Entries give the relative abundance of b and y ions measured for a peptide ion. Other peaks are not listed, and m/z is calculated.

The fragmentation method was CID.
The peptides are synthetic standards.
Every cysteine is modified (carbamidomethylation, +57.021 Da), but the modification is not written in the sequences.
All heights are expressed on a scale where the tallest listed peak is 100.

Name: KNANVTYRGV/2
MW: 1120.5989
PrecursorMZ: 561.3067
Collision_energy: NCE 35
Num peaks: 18
243.145 3 b2
314.182 3 b3
331.209 5 y3
396.206 2 b7²⁺
428.225 4 b4
474.257 21 b8²⁺
494.272 21 y4
497.259 4 y9²⁺
502.767 28 b9²⁺
527.294 10 b5
595.320 62 y5
628.341 3 b6
694.388 22 y6
791.405 5 b7
808.431 28 y7
879.468 46 y8
993.511 100 y9
1004.527 7 b9

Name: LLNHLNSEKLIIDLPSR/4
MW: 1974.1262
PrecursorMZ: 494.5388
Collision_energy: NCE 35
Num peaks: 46
175.119 4 y1
180.106 9 y3²⁺
227.175 10 b2
236.648 4 y4²⁺
239.642 1 b4²⁺
262.151 6 y2
294.161 4 y5²⁺
296.184 2 b5²⁺
341.218 5 b3
350.703 5 y6²⁺
352.225 1 y9³⁺
359.204 100 y3
388.224 5 b10³⁺
395.240 3 y10³⁺
407.245 4 y7²⁺
424.250 1 y11³⁺
425.919 23 b11³⁺
461.243 4 b8²⁺
462.265 4 y12³⁺
463.787 29 y8²⁺
472.288 22 y4
478.277 10 b4
501.956 4 b13³⁺
525.291 17 b9²⁺
527.835 3 y9²⁺
539.651 40 b14³⁺
545.646 2 y14³⁺
572.001 6 b15³⁺
581.833 17 b10²⁺
583.660 50 y15³⁺
587.315 41 y5
591.361 5 b5
592.356 6 y10²⁺
621.355 13 y16³⁺
635.872 4 y11²⁺
638.375 55 b11²⁺
692.893 8 y12²⁺
694.917 20 b12²⁺
700.399 13 y6
705.404 1 b6
749.435 2 y13²⁺
752.430 51 b13²⁺
808.972 10 b14²⁺
813.483 2 y7
857.499 1 b15²⁺
874.986 1 y15²⁺

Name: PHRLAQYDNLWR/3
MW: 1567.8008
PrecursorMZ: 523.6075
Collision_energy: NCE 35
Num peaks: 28
175.119 5 y1
196.114 2 b3²⁺
235.119 13 b2
237.645 1 y3²⁺
252.656 1 b4²⁺
288.174 9 b5²⁺
294.666 3 y4²⁺
352.180 35 y5²⁺
361.198 17 y2
391.220 5 b3
433.735 33 b7²⁺
474.282 14 y3
491.249 96 b8²⁺
497.741 5 y7²⁺
504.304 7 b4
548.270 15 b9²⁺
575.341 9 b5
588.325 38 y4
589.801 13 y9²⁺
604.812 17 b10²⁺
667.852 64 y10²⁺
697.852 9 b11²⁺
703.352 44 y5
736.381 100 y11²⁺
866.463 25 b7
981.490 2 b8
994.474 3 y7
1065.511 1 y8

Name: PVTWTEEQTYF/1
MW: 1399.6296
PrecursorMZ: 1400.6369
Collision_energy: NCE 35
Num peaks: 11
484.255 3 b4
585.303 8 b5
714.346 19 b6
843.388 31 b7
917.389 2 y7
971.447 66 b8
1072.495 76 b9
1103.468 3 y8
1204.516 7 y9
1235.558 100 b10
1303.584 5 y10